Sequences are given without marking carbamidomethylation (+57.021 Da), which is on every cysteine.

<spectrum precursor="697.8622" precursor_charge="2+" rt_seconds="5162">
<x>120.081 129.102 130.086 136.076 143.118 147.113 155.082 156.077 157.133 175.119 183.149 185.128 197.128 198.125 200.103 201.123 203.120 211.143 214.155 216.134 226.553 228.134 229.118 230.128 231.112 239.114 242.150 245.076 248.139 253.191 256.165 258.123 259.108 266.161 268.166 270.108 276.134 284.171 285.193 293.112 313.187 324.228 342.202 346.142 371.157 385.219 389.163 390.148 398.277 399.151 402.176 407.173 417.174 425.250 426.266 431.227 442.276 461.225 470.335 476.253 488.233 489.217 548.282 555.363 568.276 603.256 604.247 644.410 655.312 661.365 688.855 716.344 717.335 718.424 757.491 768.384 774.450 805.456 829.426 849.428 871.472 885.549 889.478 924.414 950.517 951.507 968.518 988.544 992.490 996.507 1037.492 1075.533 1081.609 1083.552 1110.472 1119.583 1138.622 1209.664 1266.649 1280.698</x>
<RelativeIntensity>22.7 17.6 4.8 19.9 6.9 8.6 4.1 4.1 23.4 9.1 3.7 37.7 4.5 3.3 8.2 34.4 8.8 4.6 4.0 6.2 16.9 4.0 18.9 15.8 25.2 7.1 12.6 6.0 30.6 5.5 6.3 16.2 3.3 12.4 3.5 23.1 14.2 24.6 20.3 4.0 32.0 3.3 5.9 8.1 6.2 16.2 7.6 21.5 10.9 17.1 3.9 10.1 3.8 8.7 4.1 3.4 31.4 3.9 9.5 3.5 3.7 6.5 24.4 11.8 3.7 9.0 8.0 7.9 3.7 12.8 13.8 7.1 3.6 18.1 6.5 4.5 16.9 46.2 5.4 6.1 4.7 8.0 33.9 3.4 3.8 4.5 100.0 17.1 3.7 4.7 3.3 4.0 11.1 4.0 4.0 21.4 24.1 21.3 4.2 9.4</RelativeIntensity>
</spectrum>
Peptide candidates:
1) QFMVDLIYTHK (prob. 99%)
Mods: none
Calculated monoisotopic mass: 1393.7064 Da
Precursor mass error: +2.5 ppm
Neutral mass: 1393.710 Da
Termini: one end was not made by the enzyme
Residues the ladder does not order: none
Explained peaks:
120.081	F immonium
129.102	y1-H2O+
130.086	y1-NH3+
136.076	Y immonium
147.113	y1+
248.139	a2+
258.123	b2-H2O+
259.108	b2-NH3+
266.161	y2-H2O+
276.134	b2+
284.171	y2+
342.202	DLI internal
346.142	MVD internal
385.219	y3+
389.163	b3-H2O+
390.148	b3-NH3+
402.176	YTH internal
407.173	b3+
488.233	b4-H2O+
489.217	b4-NH3+
548.282	y4+
603.256	b5-H2O+
604.247	b5-NH3+
661.365	y5+
688.855	p-H2O++
716.344	b6-H2O+
774.450	y6+
829.426	b7-H2O+
871.472	y7-H2O+
889.478	y7+
988.544	y8+
992.490	b8-H2O+
1119.583	y9+
1266.649	y10+

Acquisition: The analysed material came from Fervidobacterium pennivorans DSM 9078. Experimental condition: strain: DSM 9078; genome: CP003260. Digestion protease: trypsin. MS/MS acquired on Orbitrap Exploris 480.